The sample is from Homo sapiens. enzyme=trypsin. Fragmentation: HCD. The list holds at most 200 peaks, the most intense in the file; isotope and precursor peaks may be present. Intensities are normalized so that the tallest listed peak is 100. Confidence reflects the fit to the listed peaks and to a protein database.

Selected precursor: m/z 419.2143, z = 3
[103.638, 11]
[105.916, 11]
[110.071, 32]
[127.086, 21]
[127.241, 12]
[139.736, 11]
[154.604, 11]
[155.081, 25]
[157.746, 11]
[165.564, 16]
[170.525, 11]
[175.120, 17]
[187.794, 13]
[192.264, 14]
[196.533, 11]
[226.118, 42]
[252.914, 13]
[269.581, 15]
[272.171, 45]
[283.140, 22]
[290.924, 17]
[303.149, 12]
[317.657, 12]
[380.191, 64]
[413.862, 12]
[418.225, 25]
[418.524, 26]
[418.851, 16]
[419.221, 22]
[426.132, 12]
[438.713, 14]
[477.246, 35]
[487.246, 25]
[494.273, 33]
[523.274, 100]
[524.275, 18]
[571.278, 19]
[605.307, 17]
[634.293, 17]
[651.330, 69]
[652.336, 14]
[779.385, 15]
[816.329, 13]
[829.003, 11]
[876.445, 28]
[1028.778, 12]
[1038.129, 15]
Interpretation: PQGPPQQGGHPR
Est. probability: 99%
Lower-ranked matches: -
Molecular formula: C53H82N20O16 | Precursor mass error: -0.6 ppm | Residues the ladder does not order: P1-Q2, G8-H10
Annotated peaks: 523.274 = y(5) | 651.330 = y(6) | 380.191 = b(4) | 272.171 = y(2) | 226.118 = b(2) | 477.246 = b(5) | 110.071 = immonium H | 876.445 = y(8) | 155.081 = internal GP | 487.246 = y(9) 2+ | 283.140 = b(3) | 127.086 = internal GP-CO | 571.278 = y(11)-NH3 2+ | 524.275 = y(5) isotope | 634.293 = y(6)-NH3 | 605.307 = b(6) | 175.120 = y(1) | 779.385 = y(7) | 652.336 = y(6) isotope | 317.657 = y(6)-NH3 2+